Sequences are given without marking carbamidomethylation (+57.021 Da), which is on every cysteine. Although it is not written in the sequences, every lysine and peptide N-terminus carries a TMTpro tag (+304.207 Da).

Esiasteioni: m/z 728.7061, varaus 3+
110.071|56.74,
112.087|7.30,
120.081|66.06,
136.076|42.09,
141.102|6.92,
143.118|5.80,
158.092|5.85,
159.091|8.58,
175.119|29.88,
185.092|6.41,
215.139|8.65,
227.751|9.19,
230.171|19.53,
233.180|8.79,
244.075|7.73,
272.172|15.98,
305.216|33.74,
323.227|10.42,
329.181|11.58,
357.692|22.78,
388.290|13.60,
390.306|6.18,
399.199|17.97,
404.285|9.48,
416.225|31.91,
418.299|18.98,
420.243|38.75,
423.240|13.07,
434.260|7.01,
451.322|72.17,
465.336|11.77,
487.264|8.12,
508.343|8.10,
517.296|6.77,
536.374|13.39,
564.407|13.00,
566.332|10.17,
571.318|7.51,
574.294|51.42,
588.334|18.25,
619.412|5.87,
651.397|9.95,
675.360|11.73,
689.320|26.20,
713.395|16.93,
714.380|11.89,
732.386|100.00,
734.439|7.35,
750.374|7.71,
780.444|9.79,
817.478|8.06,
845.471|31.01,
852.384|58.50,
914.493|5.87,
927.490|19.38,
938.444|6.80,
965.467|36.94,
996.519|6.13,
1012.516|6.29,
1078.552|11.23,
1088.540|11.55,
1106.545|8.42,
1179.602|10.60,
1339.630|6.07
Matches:
1. DPASGICTLLYDSAPSGR [99%]
PTMs: only the fixed ones
Precursor error: +5.1 ppm
Matched intensity: 54%
Source protein: Phosphorylase b kinase regulatory subunit alpha, skeletal muscle isoform (PHKA1, P46020)
Location: 1179-1196
Taxon: Homo sapiens
Marked peaks:
ion	m/z
imm R-NH3	112.087
imm Y	136.076
y1-NH3	158.092
y1	175.119
internal-PS	185.092
internal-TL	215.139
whole tag	305.216
internal-ASGI	329.181
y4-NH3	399.199
y4	416.225
b1	420.243
y5	487.264
b2	517.296
y6	574.294
b3	588.334
b4	675.360
y7	689.320
b5-H2O	714.380
b5	732.386
a6	817.478
b6	845.471
y8	852.384
y9	965.467
y10	1078.552
b8-H2O	1088.540
b8	1106.545
y11	1179.602
y12	1339.630

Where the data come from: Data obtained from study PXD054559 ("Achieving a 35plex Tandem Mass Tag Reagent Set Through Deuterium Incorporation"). Source organism: Homo sapiens. Recorded for this sample: material: cells. Digestion enzyme: trypsin. Precursors were fragmented using HCD.